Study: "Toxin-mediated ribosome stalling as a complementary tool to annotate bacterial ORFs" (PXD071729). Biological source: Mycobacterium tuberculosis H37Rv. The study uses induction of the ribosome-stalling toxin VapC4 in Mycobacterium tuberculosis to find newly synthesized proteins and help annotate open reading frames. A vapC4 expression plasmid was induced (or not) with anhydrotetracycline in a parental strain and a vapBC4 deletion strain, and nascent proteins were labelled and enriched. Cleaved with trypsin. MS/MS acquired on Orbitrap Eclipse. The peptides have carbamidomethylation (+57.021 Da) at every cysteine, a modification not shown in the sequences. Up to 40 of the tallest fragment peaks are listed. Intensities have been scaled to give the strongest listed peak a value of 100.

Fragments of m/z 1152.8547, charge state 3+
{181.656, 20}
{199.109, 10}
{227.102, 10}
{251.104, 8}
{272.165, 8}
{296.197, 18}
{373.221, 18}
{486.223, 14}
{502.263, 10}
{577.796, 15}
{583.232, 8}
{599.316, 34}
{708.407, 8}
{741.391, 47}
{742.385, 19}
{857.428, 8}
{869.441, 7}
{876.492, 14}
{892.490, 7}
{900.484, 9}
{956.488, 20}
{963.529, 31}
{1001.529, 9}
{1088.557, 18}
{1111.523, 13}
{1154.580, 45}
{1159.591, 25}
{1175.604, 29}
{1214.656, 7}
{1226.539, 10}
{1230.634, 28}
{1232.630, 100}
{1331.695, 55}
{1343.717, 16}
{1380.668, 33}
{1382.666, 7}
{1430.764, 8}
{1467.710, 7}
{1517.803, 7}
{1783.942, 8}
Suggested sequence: DDPSSVDPSWHEFLVDYSPEPTSQPAAEPTR, 0.90
Modifications: none | Chemical formula: C152H218N38O55 | Theoretical neutral mass: 3455.5430 Da | Precursor mass error: -0.2 ppm | Intensity explained: 29% | Cleavages seen: 8 of 30 | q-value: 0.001 | Source protein: Multifunctional 2-oxoglutarate metabolism enzyme (kgd, P9WIS5) | Protein positions: 24-54 | Order taken from the database: D1-Y17, P19-E20, P21-T22, P25-A27, P29-R31
Assignments:
373.221 y3
502.263 y4
741.391 y7
869.441 y8
956.488 y9
1154.580 y11
577.796 y11++
1380.668 y13
1467.710 y14
583.232 b6-H2O
486.223 int PSSVD